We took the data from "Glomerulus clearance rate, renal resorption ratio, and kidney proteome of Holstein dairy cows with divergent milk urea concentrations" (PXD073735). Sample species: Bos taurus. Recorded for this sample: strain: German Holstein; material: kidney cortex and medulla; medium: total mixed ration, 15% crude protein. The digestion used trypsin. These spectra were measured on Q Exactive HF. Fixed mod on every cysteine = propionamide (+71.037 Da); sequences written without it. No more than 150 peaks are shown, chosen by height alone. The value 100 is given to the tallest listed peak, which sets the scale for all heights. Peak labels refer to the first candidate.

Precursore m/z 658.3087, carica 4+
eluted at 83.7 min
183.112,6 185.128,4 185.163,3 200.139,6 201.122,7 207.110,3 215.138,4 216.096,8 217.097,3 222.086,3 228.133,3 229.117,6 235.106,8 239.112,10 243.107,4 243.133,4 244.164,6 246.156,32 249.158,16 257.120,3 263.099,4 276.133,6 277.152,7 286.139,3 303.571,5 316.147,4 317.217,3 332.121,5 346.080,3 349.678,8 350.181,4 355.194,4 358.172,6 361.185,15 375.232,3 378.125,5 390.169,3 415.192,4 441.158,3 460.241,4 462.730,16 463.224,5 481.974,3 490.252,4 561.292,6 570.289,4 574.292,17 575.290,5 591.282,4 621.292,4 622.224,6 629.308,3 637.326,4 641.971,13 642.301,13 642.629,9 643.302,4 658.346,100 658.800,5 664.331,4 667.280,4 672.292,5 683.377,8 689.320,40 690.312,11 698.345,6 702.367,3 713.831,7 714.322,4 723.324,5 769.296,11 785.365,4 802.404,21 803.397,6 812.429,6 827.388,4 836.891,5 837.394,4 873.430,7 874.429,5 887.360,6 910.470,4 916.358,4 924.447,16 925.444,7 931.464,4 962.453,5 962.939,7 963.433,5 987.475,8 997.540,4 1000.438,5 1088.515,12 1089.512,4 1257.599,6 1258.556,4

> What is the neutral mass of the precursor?
Mass (neutral) 2629.206 Da, computed as (m/z − 1.00728) × 4.

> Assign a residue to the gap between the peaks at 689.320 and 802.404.
The spacing comes out at 113.084. That corresponds to leucine or isoleucine (L/I), residue mass 113.084.

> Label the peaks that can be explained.
246.16 (y2 +AR); 361.19 (y3 +D); 460.24 (y4 +V); 574.29 (y5 +N); 689.32 (y6 +D); 802.40 (y7 +L); 873.43 (y8 +A); 987.48 (y9 +N); 1088.52 (y10 +T); 931.46 (y17++); 277.15 (b2 +IY); 622.22 (b5 +DDD); 769.30 (b6 +F); 916.36 (b7 +F); 672.29 (y6-NH3); 785.37 (y7-NH3); 249.16 (a2); 286.14 (int. LDG); 378.13 (int. DDF); 575.29 (y5 13C); 874.43 (y8 13C); 1089.51 (y10 13C)

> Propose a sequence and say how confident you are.
1) IYDDDFFQNLDGVTNALDNVDAR - near certain, 99%

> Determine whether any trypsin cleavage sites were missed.
Missed sites: 0.